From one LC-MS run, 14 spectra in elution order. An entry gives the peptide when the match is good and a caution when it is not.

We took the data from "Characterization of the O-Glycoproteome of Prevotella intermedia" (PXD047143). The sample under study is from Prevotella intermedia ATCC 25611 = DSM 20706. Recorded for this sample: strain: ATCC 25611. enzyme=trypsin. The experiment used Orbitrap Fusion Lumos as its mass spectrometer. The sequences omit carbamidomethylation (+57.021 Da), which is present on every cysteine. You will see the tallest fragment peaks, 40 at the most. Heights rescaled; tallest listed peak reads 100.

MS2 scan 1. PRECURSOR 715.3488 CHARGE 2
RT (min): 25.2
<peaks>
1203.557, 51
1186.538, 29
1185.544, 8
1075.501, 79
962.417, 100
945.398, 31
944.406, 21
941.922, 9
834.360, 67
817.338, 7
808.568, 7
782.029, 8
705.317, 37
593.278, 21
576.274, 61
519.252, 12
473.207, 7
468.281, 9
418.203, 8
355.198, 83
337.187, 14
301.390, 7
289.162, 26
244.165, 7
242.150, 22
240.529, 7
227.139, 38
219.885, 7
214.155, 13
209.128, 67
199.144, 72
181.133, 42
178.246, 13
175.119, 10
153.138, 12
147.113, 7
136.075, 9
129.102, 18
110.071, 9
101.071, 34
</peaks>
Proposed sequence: [+42.0106]-ALQIQEEGTENR (prob. 0.65)
Fragment matches: 962.417: y8; 355.198: b3; 1075.501: y9; 199.144: a2; 209.128: b2-18; 834.360: y7; 576.274: y5; 1203.557: y10; 227.139: b2; 705.317: y6; 101.071: imm. Q; 945.398: y8-17; 1186.538: y10-17; 289.162: y2; 242.150: LQ internal; 593.278: y10-18^2; 944.406: y8-18; 337.187: b3-18; 214.155: LQ-28 internal; 519.252: y4; 175.119: y1; 468.281: b4; 1185.544: y10-18; 418.203: y3; 817.338: y7-17

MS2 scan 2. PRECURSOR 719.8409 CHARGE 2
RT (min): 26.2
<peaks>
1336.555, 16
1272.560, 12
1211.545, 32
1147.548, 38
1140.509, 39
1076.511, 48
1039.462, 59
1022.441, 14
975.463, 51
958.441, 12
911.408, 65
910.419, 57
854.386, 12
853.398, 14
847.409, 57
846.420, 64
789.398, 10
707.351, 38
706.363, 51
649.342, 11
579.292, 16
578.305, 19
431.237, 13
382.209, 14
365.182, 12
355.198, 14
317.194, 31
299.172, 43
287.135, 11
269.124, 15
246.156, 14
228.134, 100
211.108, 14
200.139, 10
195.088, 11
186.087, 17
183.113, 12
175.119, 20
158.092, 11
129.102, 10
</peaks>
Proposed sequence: INATQ[+0.9840]GM[+15.9949]GAFNAAR (prob. 0.90)
Elemental formula: C59H95N19O21S
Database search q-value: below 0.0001
Fragment matches: 228.134: b2; 846.420: y9-64; 1039.462: y10; 910.419: y9; 706.363: y7; 975.463: y10-64; 1076.511: y11-64; 299.172: b3; 1140.509: y11; 1147.548: y12-64; 1211.545: y12; 317.194: y3; 175.119: y1; 578.305: y5; 186.087: NA internal; 269.124: NAT-18 internal; 382.209: b4-18; 211.108: b2-17; 1022.441: y10-17; 853.398: y8; 246.156: y2; 431.237: y4; 649.342: y6; 158.092: y1-17; 287.135: NAT internal; 200.139: a2; 789.398: y8-64

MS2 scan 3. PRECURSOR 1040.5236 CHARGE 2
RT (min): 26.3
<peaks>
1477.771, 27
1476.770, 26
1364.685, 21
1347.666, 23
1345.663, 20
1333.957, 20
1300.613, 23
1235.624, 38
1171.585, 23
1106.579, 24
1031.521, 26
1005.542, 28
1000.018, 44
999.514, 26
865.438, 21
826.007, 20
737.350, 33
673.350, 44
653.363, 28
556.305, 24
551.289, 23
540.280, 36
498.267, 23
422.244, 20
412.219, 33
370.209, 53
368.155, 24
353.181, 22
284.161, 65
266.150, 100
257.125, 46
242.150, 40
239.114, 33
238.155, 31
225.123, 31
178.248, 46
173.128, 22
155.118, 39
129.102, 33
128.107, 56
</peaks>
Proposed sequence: [+42.0106]-LQQQLQETGFKGEEM[+15.9949]KK (prob. 0.55)
Fragment matches: 266.150: b2-18; 284.161: b2; 128.107: a1; 370.209: QQL internal; 673.350: y6-64; 1235.624: y11-64; 540.280: b4; 129.102: y1-18; 737.350: y6; 412.219: b3; 653.363: b5; 1005.542: y9-64; 1477.771: y13-64 13C; 1031.521: p-18^2; 1476.770: y13-64; 1106.579: y10-64; 498.267: QQQL internal; 551.289: y4; 865.438: y7; 422.244: y3

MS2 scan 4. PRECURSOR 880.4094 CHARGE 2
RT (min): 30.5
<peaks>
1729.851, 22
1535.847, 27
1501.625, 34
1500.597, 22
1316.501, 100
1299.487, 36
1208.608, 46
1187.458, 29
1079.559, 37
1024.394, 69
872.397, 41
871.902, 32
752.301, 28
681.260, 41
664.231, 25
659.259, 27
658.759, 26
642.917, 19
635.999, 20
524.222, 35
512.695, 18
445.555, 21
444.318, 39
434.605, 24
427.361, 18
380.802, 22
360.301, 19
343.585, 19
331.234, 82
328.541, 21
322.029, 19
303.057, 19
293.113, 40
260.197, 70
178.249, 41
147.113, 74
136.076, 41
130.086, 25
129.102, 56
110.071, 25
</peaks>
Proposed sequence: GNENHEAE[+14.0157]EYEIALK (prob. 0.45); or GNENHEAEE[+14.0157]YEIALK (prob. 0.45)
Fragment matches under the best match: 1316.501: b11; 331.234: y3; 147.113: y1; 260.197: y2; 1024.394: b9; 129.102: y1-18; 1208.608: y10; 872.397: p-17^2 13C; 681.260: b6; 136.076: imm. Y; 293.113: EY internal; 444.318: y4; 1079.559: y9; 1299.487: b11-17; 871.902: p-17^2; 1187.458: b10; 752.301: b7; 659.259: b11^2 13C; 658.759: b11^2; 664.231: b6-17; 130.086: y1-17; 110.071: imm. H; 512.695: b9^2

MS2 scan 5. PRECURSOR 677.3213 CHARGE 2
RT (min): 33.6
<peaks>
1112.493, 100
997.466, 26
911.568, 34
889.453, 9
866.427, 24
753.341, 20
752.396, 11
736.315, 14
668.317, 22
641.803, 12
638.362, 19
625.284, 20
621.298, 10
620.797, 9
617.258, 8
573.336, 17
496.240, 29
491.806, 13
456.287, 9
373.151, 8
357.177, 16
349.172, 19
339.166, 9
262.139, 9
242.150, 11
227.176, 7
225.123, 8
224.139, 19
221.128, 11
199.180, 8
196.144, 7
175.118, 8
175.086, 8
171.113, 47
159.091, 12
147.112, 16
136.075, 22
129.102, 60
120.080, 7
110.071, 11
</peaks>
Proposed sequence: [+42.0106]-AKDMLQEFSDK (prob. 0.80); or AK[+42.0106]DMLQEFSDK (prob. 0.05)
Fragment matches under the best match: 1112.493: y9; 129.102: y1-18; 496.240: y4; 997.466: y8; 866.427: y7; 668.317: p-18^2; 753.341: y6; 625.284: y5; 224.139: b2-18; 349.172: y3; 147.112: y1; 357.177: b3; 736.315: y6-17; 242.150: b2; 621.298: y10^2 13C; 262.139: y2; 620.797: y10^2; 339.166: b3-18; 225.123: b2-17; 120.080: imm. F

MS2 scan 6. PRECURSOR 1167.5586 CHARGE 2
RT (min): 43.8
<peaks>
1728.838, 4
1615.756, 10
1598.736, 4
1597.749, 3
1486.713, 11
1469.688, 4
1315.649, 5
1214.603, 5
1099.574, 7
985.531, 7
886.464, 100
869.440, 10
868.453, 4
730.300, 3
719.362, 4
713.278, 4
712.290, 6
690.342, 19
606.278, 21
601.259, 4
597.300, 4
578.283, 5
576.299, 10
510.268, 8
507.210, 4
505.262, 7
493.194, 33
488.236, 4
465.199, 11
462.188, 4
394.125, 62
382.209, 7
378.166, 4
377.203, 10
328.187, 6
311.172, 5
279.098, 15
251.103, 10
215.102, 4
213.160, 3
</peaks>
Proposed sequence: DYDVLIEGNTDNVPVNAQSE[+14.0157]K (prob. 0.85)
Elemental formula: C99H156N26O39
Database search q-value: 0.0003
Fragment matches: 886.464: y8; 394.125: b3; 493.194: b4; 606.278: b5; 690.342: y6; 279.098: b2; 1486.713: y14; 465.199: a4; 377.203: y3; 576.299: y5; 1615.756: y15; 251.103: a2; 869.440: y8-17; 510.268: PVNAQ internal; 505.262: y4; 382.209: PVNA internal; 985.531: y9; 1099.574: y10; 328.187: DVL internal; 578.283: a5; 311.172: NVP internal; 1214.603: y11; 1315.649: y12; 488.236: y4-17; 868.453: y8-18; 1728.838: y16; 719.362: b6; 1598.736: y15-17; 1469.688: y14-17; 597.300: PVNAQS internal; 378.166: YDV internal; 215.102: DV internal; 213.160: VL internal; 1597.749: y15-18

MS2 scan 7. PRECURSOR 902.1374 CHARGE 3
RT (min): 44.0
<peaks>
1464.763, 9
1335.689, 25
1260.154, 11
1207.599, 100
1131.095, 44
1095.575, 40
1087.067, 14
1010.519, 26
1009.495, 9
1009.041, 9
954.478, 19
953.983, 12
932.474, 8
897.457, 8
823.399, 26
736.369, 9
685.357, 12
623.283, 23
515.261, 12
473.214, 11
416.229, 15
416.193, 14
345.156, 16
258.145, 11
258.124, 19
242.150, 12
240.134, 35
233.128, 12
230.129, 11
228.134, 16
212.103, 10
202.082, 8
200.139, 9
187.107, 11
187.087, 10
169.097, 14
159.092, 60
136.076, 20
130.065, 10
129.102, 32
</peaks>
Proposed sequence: none found

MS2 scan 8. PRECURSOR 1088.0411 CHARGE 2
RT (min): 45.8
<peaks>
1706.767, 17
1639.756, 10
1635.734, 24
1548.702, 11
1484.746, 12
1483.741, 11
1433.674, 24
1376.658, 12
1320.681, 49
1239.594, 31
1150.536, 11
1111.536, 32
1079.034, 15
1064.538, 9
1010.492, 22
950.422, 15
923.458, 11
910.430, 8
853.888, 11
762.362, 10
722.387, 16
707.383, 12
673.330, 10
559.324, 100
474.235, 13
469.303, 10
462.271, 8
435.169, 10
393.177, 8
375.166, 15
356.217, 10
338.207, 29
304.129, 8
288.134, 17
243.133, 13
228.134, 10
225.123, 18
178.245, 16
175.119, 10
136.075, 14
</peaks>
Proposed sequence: [+42.0106]-ISILASDGHQTSSEGSFQIR (prob. 0.65)
Fragment matches: 1111.536: y10; 1239.594: y11; 338.207: b3-18; 1635.734: y15; 1433.674: y13; 1010.492: y9; 225.123: b2-18; 1706.767: y16; 1079.034: p-18^2; 243.133: b2; 1376.658: y12; 707.383: y6; 923.458: y8; 1548.702: y14; 853.888: y16^2; 469.303: b4; 356.217: b3; 175.119: y1; 1064.538: b10; 910.430: y17^2

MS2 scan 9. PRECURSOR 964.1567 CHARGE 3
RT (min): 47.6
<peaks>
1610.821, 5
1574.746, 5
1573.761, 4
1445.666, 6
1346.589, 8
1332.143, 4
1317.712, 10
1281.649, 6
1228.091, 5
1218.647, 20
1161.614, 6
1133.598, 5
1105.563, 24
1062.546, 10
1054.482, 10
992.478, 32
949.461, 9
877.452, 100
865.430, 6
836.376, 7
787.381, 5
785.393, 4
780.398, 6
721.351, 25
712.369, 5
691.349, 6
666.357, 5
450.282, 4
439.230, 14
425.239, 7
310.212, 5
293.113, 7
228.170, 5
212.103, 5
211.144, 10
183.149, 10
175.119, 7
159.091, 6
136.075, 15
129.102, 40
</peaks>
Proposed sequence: VKPLVDE[+14.0157]NGWEYEVLLDPNSEFKR (prob. 0.15); or VKPLVDENGWE[+14.0157]YEVLLDPNSEFKR (prob. 0.15)
Fragment matches under the best match: 877.452: y7; 992.478: y8; 1105.563: y9; 1218.647: y10; 136.075: imm. Y; 439.230: y7^2; 211.144: b2-17; 1317.712: y11; 293.113: EY internal; 425.239: PLVD internal; 175.119: y1; 780.398: y6; 159.091: imm. W; 1281.649: b11; 666.357: y5; 228.170: b2; 310.212: PLV internal; 212.103: PN internal; 787.381: b13^2; 1573.761: b13; 450.282: y3; 1332.143: y22^2

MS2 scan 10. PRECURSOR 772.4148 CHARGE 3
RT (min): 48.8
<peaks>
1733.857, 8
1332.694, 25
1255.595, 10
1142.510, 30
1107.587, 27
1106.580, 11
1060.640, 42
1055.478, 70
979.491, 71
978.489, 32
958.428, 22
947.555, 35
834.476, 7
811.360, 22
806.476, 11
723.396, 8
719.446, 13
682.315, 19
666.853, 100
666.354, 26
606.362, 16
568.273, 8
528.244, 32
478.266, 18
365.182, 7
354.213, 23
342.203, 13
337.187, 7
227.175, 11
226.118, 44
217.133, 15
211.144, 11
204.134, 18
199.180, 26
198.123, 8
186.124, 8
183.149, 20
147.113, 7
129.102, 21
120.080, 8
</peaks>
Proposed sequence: IIDIKPD[-18.0106]GLLLSPFENSGGYGK (prob. 0.80)
Fragment matches: 1055.478: y10; 1060.640: b10; 947.555: b9; 528.244: y10^2; 1142.510: y11; 199.180: a2; 958.428: y9; 811.360: y8; 129.102: y1-18; 682.315: y7; 204.134: y2; 478.266: PD[-18.0106]GLL internal; 342.203: b3; 227.175: b2; 806.476: a8; 1255.595: y12; 120.080: imm. F; 568.273: y6; 186.124: y2-18; 147.113: y1; 365.182: PD[-18.0106]GL internal; 834.476: b8

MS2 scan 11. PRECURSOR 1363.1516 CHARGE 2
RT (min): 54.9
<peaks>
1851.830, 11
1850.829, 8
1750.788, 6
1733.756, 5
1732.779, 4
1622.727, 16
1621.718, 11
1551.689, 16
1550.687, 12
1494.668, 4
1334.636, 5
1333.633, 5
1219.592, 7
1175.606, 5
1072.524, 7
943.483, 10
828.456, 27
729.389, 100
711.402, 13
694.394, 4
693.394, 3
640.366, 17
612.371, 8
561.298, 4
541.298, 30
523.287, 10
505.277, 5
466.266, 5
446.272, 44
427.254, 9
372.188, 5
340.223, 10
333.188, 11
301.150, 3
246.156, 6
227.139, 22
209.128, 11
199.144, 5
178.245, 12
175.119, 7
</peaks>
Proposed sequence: [+43.0058]-LALSGGVAYTQAGCNFEDVPADLSAR (prob. 0.50)
Fragment matches: 729.389: y7; 446.272: y4; 828.456: y8; 1551.689: y14 13C; 1622.727: y15 13C; 1550.687: y14; 333.188: y3; 1851.830: y17 13C; 1621.718: y15; 943.483: y9; 1850.829: y17; 1072.524: y10; 1219.592: y11; 175.119: y1; 246.156: y2; 1334.636: y12 13C; 1333.633: y12; 1175.606: b12; 561.298: y5; 694.394: b8-18; 301.150: TQA internal

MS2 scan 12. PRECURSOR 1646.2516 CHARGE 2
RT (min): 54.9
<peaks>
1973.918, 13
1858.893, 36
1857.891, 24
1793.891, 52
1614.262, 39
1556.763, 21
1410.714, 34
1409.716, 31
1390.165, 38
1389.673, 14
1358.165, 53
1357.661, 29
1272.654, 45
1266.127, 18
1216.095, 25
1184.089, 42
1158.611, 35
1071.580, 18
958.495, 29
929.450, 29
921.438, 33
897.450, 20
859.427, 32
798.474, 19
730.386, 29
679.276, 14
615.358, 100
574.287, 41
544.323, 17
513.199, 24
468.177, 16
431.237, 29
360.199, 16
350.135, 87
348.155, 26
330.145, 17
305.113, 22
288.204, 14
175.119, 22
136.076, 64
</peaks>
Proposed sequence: DAYYPSYPFTLDGPM[+15.9949]FHNSIVEDALANAR with an M+1 precursor (prob. 0.30)
Fragment matches: 615.358: y6; 350.135: b3; 136.076: imm. Y; 1358.165: y25-64^2 13C; 1793.891: y17-64; 1272.654: y12; 1184.089: y22-64^2; 574.287: PFTLD internal; 1390.165: y25^2 13C; 1858.893: y17 13C; 1158.611: y11; 1410.714: y13 13C; 859.427: y8; 1409.716: y13; 958.495: y9; 1357.661: y25-64^2; 431.237: y4; 730.386: y7; 929.450: y17^2; 348.155: YPS internal; 1216.095: y22^2; 1857.891: y17; 513.199: b4; 175.119: y1; 897.450: y17-64^2; 1071.580: y10; 330.145: YPS-18 internal; 544.323: y5; 360.199: y3; 1389.673: y25^2; 679.276: b6-18

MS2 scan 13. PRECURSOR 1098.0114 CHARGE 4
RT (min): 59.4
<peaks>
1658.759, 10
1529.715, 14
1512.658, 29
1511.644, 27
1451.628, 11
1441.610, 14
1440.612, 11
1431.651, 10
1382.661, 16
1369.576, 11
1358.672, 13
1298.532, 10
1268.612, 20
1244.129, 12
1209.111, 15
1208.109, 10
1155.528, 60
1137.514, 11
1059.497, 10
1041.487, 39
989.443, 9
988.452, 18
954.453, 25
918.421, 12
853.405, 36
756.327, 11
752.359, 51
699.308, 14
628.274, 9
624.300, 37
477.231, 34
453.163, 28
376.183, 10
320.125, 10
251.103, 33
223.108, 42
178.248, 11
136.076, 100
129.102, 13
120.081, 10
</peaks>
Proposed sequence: YSSDPSE[+14.0157]YHAFAAAYNDATTIAEKLEFNINSTTGAFTNDK (prob. 0.35)
Fragment matches: 136.076: imm. Y; 1155.528: y11; 752.359: y7; 223.108: a2; 1041.487: y10; 624.300: y5; 853.405: y8; 477.231: y4; 251.103: b2; 1512.658: b14 13C; 453.163: b4; 1511.644: b14; 954.453: y9; 1268.612: y12; 1382.661: y13; 1441.610: b13 13C; 699.308: PSE[+14.0157]YHA internal; 1529.715: y14; 129.102: y1-18; 756.327: b14^2; 1369.576: b12; 1440.612: b13; 1137.514: y11-18; 376.183: y3; 1208.109: y22^2; 320.125: b3-18; 1298.532: b11; 1658.759: y15; 120.081: imm. F; 628.274: PSE[+14.0157]YH internal

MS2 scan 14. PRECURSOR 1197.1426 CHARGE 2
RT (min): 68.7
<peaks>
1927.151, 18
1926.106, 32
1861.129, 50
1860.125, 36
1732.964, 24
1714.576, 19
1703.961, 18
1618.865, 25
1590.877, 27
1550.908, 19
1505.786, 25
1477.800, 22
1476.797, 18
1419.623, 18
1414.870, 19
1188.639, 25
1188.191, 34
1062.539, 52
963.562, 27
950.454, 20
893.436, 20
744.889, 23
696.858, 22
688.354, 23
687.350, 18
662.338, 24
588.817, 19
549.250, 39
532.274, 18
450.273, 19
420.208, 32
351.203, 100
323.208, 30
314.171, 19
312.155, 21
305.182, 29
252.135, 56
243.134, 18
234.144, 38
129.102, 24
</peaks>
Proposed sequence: [+43.0058]-RLYNMTAGIIESLLLIEDASK (prob. 0.30); or [+43.0058]-RLYNMTAGIIESLLLLEDASK (prob. 0.30)
Fragment matches under the best match: 549.250: y5; 234.144: y2; 420.208: y4; 305.182: y3; 1590.877: a14; 1188.639: p-17^2; 1618.865: b14; 1505.786: b13; 129.102: y1-18; 662.338: y6; 744.889: b13-17^2; 696.858: b12^2; 950.454: b8; 893.436: b7; 588.817: b10^2